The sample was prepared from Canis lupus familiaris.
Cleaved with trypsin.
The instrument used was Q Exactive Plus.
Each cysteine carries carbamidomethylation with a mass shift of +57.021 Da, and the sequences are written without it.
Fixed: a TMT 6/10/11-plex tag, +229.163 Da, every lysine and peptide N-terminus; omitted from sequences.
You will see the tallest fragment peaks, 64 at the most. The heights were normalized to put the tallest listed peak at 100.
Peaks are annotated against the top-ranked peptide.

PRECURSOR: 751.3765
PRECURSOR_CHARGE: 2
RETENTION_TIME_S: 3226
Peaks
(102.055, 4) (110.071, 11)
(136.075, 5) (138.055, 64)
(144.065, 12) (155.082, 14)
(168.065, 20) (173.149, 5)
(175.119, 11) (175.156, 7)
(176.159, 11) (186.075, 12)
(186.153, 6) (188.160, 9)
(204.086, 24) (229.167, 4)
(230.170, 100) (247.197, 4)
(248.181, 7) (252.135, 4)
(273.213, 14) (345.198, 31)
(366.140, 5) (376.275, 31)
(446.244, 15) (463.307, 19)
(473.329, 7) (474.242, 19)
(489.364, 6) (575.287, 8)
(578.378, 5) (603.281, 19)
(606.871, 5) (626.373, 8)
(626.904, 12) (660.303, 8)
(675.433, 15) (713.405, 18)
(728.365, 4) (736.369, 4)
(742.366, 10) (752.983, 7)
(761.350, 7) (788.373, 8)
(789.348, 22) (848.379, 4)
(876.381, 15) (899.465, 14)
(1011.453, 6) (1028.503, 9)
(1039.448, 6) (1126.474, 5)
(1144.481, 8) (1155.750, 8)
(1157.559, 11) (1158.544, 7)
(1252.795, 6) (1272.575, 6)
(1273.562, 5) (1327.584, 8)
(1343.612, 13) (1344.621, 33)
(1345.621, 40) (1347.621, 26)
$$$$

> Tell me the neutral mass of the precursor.
It comes to 1500.738 Da, via (m/z − 1.00728) × 2.

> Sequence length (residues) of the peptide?
9 residues in total.

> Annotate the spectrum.
376.275 -> y(1); 463.307 -> y(2); 626.373 -> y(3); 713.405 -> y(4); 899.465 -> y(6); 1028.503 -> y(7); 1157.559 -> y(8); 345.198 -> b(1); 474.242 -> b(2); 603.281 -> b(3); 660.303 -> b(4); 789.348 -> b(5); 876.381 -> b(6); 1039.448 -> b(7); 1126.474 -> b(8); 446.244 -> a(2); 575.287 -> a(3); 761.350 -> a(5); 848.379 -> a(6); 1011.453 -> a(7); 742.366 -> parent-H2O++; 102.055 -> E immonium; 136.075 -> Y immonium; 230.170 -> tag ion

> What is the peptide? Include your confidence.
1. DEEGESYSK: 99%

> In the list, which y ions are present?
y1, y2, y3, y4, y6, y7 and y8.